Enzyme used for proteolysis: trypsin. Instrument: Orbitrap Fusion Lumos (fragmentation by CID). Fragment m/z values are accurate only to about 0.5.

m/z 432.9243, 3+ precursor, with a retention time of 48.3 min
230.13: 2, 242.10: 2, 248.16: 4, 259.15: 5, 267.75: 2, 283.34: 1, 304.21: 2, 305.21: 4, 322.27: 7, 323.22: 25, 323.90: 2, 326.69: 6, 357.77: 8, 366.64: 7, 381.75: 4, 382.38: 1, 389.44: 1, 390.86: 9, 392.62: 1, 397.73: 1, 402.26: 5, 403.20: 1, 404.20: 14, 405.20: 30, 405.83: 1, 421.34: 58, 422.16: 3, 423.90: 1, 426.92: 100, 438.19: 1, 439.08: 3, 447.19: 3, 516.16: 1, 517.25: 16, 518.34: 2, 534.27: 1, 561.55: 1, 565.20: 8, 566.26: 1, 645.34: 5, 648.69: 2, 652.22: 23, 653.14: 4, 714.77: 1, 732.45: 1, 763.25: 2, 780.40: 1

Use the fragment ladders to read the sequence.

A precursor at m/z 432.9243 with charge 3+ means a neutral mass of 1295.751 Da.

For the y series, read from the C-terminus and start from water plus a proton (19.018):
y(n) 402.26: +383.24 = a gap, left open
y(n) 565.20: +162.94 = Y
y(n) 652.22: +87.02 = S
From the end of the y ladder to the whole peptide (MH+): 644.54 = a gap, left open

With a proton (1.007) as the starting point, the b ladder from the N-terminus reads:
b1 404.20: +403.19 = V with the terminal +304.21
b2 517.25: +113.05 = L/I
b3 645.34: +128.09 = Q

Partial sequence: (tmtpro)-VLQSY[383.24 Da]. Any L could be I.

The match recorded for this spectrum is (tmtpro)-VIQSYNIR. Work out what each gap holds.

383.24 = NIR (calculated 383.228)
The peptide's calculated mass is 1295.752 Da.

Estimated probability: 99%
Peak assignments: parent-H2O+++ at 426.92, b3++ at 323.22, y5 at 652.22, b2 at 517.25, b1 at 404.20, y6++ at 390.86, b4-H2O++ at 357.77, y4 at 565.20, b4++ at 366.64, y5++ at 326.69, y3 at 402.26, b3 at 645.34, y6-H2O++ at 381.75, y5 isotope at 653.14, y7++ at 447.19, b2 isotope at 518.34, y4 isotope at 566.26, y3 isotope at 403.20